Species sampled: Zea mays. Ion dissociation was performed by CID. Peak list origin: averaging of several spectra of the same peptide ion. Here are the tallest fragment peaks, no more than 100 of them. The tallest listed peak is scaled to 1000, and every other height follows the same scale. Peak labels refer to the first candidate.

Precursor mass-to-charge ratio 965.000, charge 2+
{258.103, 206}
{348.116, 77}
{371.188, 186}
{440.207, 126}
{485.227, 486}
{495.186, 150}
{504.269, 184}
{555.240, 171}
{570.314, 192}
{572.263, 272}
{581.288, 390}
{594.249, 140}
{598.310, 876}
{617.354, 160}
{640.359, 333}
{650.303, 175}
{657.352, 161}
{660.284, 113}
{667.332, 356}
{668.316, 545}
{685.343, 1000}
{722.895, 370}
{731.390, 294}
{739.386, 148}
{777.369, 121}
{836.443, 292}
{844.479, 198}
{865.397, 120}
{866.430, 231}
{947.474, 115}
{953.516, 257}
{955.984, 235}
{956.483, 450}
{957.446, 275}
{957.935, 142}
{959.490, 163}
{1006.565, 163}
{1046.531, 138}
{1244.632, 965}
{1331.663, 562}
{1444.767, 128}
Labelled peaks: 685.343 is b(7) | 1244.632 is y(11) | 598.310 is b(6) | 1331.663 is y(12) | 668.316 is b(7)-NH3 | 485.227 is b(5) | 956.483 is prec-NH3++ | 581.288 is b(6)-NH3 | 667.332 is b(7)-H2O | 731.390 is y(6) | 836.443 is y(15)++ | 955.984 is prec-H2O++ | 866.430 is b(9)-NH3 | 258.103 is b(3) | 844.479 is y(7) | 570.314 is a(6) | 371.188 is b(4) | 504.269 is y(4) | 959.490 is y(8) | 657.352 is a(7) | 617.354 is y(5) | 1046.531 is y(9) | 1444.767 is y(13)
Peptide: AADLNLSPTSDINLLESR
Confidence in the match: 0.99
Modifications: none | Monoisotopic mass: 1927.9851 Da | Explained intensity: 72% | From protein: Lon protease homolog 2, peroxisomal (LON1, P93647) | Species: Zea mays | Order not shown by the fragments: A1-D3, P8-T9, L15-R18